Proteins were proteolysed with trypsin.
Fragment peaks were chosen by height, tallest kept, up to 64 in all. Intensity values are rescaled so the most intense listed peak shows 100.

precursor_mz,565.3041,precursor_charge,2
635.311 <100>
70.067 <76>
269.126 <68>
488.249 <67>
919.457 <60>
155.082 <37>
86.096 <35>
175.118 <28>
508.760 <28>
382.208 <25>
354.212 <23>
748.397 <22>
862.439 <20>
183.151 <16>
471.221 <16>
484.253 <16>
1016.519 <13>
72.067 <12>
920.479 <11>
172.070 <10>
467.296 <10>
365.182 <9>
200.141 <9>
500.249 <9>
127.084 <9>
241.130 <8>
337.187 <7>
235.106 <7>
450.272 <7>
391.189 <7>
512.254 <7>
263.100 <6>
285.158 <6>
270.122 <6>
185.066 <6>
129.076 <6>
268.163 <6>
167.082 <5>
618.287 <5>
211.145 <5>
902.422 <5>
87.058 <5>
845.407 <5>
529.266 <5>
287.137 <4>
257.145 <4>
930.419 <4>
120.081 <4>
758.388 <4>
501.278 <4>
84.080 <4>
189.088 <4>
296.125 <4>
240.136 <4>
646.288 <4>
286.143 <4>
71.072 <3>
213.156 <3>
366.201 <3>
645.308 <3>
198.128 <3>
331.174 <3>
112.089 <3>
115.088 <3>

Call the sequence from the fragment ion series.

Given a precursor m/z of 565.3041 and a charge of 2+, the neutral mass equals 1128.594 Da.

y ions in order from the C-terminus, measured from water plus a proton (19.018):
y1 175.118: +156.100 = R
y3 391.189: +216.071 = possibly D + T, or E + S
y4 488.249: +97.060 = P
y5 635.311: +147.062 = F
y6 748.397: +113.086 = L/I
y7 862.439: +114.042 = N
y8 919.457: +57.018 = G
y9 1016.519: +97.062 = P
MH+ minus the last y ion: 113.08 = L/I

From a start of one proton (1.007), the b ions read from the N-terminal end:
b2 211.145: +210.138 = possibly L/I + P
b3 268.163: +57.018 = G
b4 382.208: +114.045 = N

These steps get as far as LPGNLFP[216.071 Da]R, leaving the gaps open. L = Leu or Ile.

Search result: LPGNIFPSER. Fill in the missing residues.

SE weighs 216.075, for the gap of 216.071.
Its calculated mass is 1128.593 Da, and the precursor gives 1128.594.

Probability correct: 0.99
Annotated peaks:
70.067: imm(P)
71.072: imm(P) iso1
86.096: imm(L/I)
112.089: imm(R-NH3)
120.081: imm(F)
127.084: internal PG-CO
155.082: internal PG
172.070: internal GN
175.118: y1
183.151: a2
211.145: b2
268.163: b3
269.126: internal PGN
285.158: internal GNI
286.143: y2-H2O
287.137: y2-NH3
354.212: a4
365.182: b4-NH3
382.208: b4
391.189: y3
471.221: y4-NH3
488.249: y4
500.249: y9-NH3 2+
508.760: y9 2+
618.287: y5-NH3
635.311: y5
748.397: y6
845.407: y7-NH3
862.439: y7
902.422: y8-NH3
919.457: y8
1016.519: y9